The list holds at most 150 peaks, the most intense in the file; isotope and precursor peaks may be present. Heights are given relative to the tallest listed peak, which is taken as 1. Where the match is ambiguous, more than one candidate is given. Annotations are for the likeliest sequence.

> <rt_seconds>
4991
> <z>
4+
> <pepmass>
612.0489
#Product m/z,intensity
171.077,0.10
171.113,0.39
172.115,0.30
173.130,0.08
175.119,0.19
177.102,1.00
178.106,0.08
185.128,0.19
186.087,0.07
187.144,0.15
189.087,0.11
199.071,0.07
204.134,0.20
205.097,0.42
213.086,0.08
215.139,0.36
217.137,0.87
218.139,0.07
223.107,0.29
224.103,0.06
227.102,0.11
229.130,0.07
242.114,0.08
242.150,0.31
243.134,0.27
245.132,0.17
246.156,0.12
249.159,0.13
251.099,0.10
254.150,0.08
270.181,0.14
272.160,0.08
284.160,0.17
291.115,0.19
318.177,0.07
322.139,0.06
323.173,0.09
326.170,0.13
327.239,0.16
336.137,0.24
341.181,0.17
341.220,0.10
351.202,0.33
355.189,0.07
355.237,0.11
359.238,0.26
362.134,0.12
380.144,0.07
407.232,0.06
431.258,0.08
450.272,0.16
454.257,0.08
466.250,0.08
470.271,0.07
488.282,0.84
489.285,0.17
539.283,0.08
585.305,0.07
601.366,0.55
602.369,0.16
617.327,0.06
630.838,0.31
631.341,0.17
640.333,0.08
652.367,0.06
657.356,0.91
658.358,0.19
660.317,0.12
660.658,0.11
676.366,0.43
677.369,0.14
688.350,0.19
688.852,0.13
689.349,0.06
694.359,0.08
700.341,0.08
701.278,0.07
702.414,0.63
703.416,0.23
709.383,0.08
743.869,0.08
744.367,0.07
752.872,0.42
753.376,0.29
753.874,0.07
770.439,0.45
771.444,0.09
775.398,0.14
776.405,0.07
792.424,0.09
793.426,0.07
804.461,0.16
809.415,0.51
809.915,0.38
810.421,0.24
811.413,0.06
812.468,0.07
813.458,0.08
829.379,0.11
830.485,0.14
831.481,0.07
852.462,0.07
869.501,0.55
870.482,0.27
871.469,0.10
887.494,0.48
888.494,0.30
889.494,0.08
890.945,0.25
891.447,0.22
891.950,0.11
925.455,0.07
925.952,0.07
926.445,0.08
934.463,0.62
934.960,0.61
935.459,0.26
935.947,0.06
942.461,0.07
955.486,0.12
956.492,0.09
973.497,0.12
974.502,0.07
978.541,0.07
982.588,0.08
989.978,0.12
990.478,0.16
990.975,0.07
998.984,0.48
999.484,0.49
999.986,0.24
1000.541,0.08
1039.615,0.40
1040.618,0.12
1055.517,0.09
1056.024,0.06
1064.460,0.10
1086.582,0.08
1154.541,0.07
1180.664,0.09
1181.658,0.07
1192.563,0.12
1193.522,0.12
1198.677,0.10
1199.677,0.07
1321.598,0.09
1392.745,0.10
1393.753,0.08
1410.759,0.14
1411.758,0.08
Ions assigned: 204.134 y2 +GK, 351.202 y3 +F, 450.272 y4 +V, 676.366 y6 +PE, 804.461 y7 +K, 630.838 y11++, 688.350 y12++ +D, 752.872 y13++ +E, 809.415 y14++ +L, 890.945 y15++ +Y, 934.463 y16++ +S, 998.984 y17++ +E, 1055.517 y18++ +I, 205.097 b2 +GF, 336.137 b3 +M, 743.869 y13-H2O++, 925.455 y16-H2O++, 989.978 y17-H2O++, 177.102 a2, 326.170 int. PEV, 341.181 int. DKP, 362.134 int. ESY-H2O, 380.144 int. ESY, 178.106 a2 13C, 631.341 y11++ 13C, 677.369 y6 13C, 688.852 y12++ 13C, 689.349 y12++ 13C2, 744.367 y13-H2O++ 13C, 753.376 y13++ 13C, 753.874 y13++ 13C2, 809.915 y14++ 13C, 810.421 y14++ 13C2, 891.447 y15++ 13C, 891.950 y15++ 13C2, 925.952 y16-H2O++ 13C, 934.960 y16++ 13C, 935.459 y16++ 13C2, 990.478 y17-H2O++ 13C, 990.975 y17-H2O++ 13C2, 999.484 y17++ 13C, 999.986 y17++ 13C2, 1056.024 y18++ 13C
Match: GFMIESYLEDGRQDKPEVFGK
How sure: 99%
Also possible: none close
PTMs: none
Precursor error: -0.7 ppm
Bonds covered: 14 of 20
Organism: Streptococcus mutans
Precursor neutral mass: 2444.166 Da
Looks chimeric with: VATSIYGTIKPDPTLGQTIEIAR [z=4] - 171.113 b2, 175.119 y1, 246.156 y2, 272.160 b3, 359.238 y3, 488.282 y4, 601.366 y5, 702.414 y6, 887.494 y8, 1198.677 y11, 1410.759 y13

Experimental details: organism=Streptococcus mutans serotype C. Sample conditions: material: cytoplasmic membrane; medium: Terleckyj defined medium; genotype: wild type. Digested with trypsin. Measurements were performed with Q Exactive HF as the instrument.